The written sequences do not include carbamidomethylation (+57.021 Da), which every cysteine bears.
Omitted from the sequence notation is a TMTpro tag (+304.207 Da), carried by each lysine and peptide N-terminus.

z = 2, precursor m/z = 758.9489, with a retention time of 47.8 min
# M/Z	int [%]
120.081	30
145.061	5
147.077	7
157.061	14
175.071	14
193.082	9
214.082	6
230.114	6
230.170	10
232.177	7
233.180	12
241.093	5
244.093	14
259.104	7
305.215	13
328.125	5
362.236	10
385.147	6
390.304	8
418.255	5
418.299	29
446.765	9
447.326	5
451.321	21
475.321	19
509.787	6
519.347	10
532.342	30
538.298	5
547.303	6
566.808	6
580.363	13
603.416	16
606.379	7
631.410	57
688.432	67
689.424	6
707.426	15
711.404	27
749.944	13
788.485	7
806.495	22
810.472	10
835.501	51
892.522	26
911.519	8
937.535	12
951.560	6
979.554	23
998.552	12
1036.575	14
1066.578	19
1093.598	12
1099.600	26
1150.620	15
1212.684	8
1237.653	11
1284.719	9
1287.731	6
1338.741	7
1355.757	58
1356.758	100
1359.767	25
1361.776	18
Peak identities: tag ion 305.215; a(1) 390.304; b(1) 418.299; y(1) 451.321; b(2) 519.347; y(2) 580.363; b(3) 606.379; b(4) 707.426; y(3) 711.404; p-H2O 2+ 749.944; b(5)-H2O 788.485; b(5) 806.495; y(4) 810.472; y(5) 911.519; b(6) 937.535; y(6) 998.552; b(7) 1066.578; y(7) 1099.600
Matches:
1. LTSTVMEK (prob. 99%)
Elemental formula: C54[13C]14H119N11[15N]4O20S | Mass error: +0.3 ppm | Bond coverage: 7 of 7 | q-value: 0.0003 | Species: Mus musculus | Neutral mass: 1515.883 Da | Order not fixed by the main ion series: none

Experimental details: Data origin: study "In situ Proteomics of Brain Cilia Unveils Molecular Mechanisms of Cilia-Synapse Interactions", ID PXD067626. organism=Mus musculus. Sample details: extract: streptavidin-enriched biotinylated proteins; fraction: fraction 7. Digestion enzyme: trypsin. Fragmentation technique: HCD.